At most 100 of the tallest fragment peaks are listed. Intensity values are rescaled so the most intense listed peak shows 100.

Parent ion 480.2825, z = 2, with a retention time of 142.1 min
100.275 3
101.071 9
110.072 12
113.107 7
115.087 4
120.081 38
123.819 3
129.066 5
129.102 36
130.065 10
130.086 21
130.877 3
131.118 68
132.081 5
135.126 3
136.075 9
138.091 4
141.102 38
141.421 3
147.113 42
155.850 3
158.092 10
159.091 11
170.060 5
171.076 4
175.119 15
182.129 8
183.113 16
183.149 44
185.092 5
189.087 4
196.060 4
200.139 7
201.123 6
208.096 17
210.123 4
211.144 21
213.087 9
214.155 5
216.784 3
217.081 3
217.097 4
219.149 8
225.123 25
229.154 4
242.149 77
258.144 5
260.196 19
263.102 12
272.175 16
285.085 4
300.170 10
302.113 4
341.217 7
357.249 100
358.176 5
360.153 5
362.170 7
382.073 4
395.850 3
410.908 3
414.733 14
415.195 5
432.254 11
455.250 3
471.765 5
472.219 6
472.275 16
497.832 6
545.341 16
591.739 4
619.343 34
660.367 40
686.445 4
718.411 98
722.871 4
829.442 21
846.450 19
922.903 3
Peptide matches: {"LQVFDPLK": "very high"}
Mods: none | Bond coverage: 6 of 7 | Neutral mass: 958.550 Da | Order not fixed by the main ion series: L1-Q2
Annotated peaks:
357.25  y3
718.41  y6
242.15  b2
183.15  PL-CO internal
147.11  y1
120.08  imm(F)
129.10  y1-H2O
619.34  y5
225.12  b2-NH3
211.14  PL internal
130.09  y1-NH3
829.44  y7-NH3
260.20  y2
472.28  y4
414.73  y7-H2O++
263.10  FD internal
101.07  imm(Q)
213.09  DP internal
362.17  VFD internal
341.22  b3
360.15  FDP internal
185.09  DP-CO internal
471.77  p-NH3++
214.16  a2
455.25  y4-NH3

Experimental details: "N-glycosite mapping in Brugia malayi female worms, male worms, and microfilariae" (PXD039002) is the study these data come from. The sample was prepared from Brugia malayi. Recorded for this sample: material: whole worms; time: adult male; treatment: PNGase F deglycosylation in 18O water; extract: total tryptic peptides (no enrichment). Enzymatic digestion was performed using trypsin. The instrument was Q Exactive.